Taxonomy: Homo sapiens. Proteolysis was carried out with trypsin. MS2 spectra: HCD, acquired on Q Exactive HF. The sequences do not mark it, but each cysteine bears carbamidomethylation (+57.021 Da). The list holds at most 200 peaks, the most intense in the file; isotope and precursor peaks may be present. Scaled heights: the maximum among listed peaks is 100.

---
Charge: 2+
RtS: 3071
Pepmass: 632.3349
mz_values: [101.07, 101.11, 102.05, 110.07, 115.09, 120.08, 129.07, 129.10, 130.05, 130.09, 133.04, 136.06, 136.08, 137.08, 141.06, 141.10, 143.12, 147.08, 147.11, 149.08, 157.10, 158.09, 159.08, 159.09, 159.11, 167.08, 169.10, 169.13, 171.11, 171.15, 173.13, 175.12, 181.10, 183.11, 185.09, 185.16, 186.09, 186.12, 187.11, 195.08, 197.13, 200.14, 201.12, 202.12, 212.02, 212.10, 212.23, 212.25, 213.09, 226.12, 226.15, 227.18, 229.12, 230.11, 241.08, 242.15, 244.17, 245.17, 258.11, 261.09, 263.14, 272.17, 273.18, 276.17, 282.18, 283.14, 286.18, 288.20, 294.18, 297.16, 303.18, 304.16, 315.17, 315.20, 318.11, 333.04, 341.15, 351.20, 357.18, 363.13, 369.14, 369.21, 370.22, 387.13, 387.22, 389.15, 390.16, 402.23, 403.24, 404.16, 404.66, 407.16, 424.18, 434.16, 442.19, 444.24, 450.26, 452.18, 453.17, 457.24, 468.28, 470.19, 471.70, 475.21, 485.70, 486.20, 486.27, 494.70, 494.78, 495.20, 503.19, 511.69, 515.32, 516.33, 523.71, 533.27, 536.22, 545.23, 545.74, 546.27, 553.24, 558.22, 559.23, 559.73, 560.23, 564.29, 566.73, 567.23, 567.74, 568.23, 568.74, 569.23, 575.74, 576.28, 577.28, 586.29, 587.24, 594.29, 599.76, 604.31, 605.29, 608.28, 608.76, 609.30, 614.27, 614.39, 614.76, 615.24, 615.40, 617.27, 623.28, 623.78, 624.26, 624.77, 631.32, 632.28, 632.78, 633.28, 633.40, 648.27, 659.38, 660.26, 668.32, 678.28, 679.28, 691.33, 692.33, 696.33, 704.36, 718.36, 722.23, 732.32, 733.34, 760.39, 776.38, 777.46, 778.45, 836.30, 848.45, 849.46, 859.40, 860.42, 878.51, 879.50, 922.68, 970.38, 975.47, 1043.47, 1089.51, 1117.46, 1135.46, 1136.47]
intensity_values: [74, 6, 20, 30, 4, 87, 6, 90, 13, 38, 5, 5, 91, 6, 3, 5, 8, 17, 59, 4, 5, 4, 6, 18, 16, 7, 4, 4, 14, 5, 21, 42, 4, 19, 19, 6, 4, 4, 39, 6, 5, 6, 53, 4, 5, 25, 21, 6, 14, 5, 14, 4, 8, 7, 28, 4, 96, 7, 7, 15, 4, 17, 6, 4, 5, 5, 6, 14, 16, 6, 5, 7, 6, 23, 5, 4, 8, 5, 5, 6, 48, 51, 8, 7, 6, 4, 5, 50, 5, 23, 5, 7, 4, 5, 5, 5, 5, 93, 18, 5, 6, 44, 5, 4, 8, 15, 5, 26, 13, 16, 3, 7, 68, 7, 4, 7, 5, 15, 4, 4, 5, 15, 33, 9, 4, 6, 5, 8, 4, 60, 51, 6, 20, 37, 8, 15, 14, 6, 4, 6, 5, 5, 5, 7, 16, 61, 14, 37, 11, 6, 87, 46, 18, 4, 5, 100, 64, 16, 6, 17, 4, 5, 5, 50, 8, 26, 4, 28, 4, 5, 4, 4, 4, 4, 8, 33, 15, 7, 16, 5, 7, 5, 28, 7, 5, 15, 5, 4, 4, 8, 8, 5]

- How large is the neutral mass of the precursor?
  1262.655 Da; that is (m/z − 1.00728) times 2.

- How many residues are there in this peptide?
  Length: 11 residues.

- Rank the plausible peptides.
  1) QEQTYVISAPK (99%)

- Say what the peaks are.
  147.11 -> y1, 244.17 -> y2, 315.20 -> y3, 402.23 -> y4, 515.32 -> y5, 614.39 -> y6, 777.46 -> y7, 258.11 -> b2, 129.10 -> y1-H2O, 130.09 -> y1-NH3, 226.15 -> y2-H2O, 494.78 -> y9-H2O 2+, 241.08 -> b2-NH3, 369.14 -> b3-NH3, 470.19 -> b4-NH3, 732.32 -> b6-NH3, 101.07 -> a1, 230.11 -> a2, 369.21 -> internal ISAP, 101.11 -> imm K, 102.05 -> imm E, 136.08 -> imm Y, 137.08 -> imm Y iso1, 245.17 -> y2 iso1, 370.22 -> internal ISAP iso1, 403.24 -> y4 iso1, 516.33 -> y5 iso1

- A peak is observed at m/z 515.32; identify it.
  Identity of m/z 515.32: y5 - the last 5 residues (ISAPK), charge 1+.

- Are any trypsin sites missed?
  None present.